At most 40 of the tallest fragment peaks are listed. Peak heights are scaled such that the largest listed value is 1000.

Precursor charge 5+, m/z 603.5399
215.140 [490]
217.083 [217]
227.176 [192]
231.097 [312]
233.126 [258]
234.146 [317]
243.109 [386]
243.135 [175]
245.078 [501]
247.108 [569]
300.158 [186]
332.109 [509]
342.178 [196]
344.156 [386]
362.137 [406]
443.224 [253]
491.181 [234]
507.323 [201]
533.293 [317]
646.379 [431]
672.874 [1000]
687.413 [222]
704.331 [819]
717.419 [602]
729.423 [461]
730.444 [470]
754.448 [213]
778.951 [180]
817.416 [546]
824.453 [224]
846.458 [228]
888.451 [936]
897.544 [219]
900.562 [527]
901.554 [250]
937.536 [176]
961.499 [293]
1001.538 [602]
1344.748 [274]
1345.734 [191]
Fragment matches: 730.444 = y(6), 900.562 = y(8) +GI, 507.323 = y(9) 2+ +L, 1344.748 = y(12) +SED, 672.874 = y(12) 2+, 729.423 = y(13) 2+ +I, 778.951 = y(14) 2+ +V, 704.331 = b(6), 817.416 = b(7) +I, 888.451 = b(8) +A, 1001.538 = b(9) +I, 344.156 = b(6)-NH3 2+, 824.453 = b(8)-CH4SO, 937.536 = b(9)-CH4SO, 215.140 = int(LT), 217.083 = int(SE), 227.176 = int(IL), 243.109 = int(GGQ), 243.135 = int(LE), 245.078 = int(ED), 300.158 = int(DIA), 332.109 = int(SED), 342.178 = int(GGQV)
Possible peptides: {"KAM[Oxidation]LEDIAILTGGQVISEDLGIKLENVK": "90%"}
Modifications: oxidation on M3; Theoretical neutral mass: 3012.6417 Da; Error: +7.1 ppm; Bond coverage: 10 of 27; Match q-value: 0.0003; Organism: Nitrospira moscoviensis

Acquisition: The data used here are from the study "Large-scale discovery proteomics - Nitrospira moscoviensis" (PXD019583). The biological material was derived from Nitrospira moscoviensis. Sample details: strain: M-1; genome: NZ_CP011801.1; material: cells; medium: NOB mineral salts medium with nitrite; setting: membrane bioreactor, steady state; extract: membrane protein fraction (DDM solubilised). Protease for the digest: trypsin. Instrument of acquisition: Q Exactive.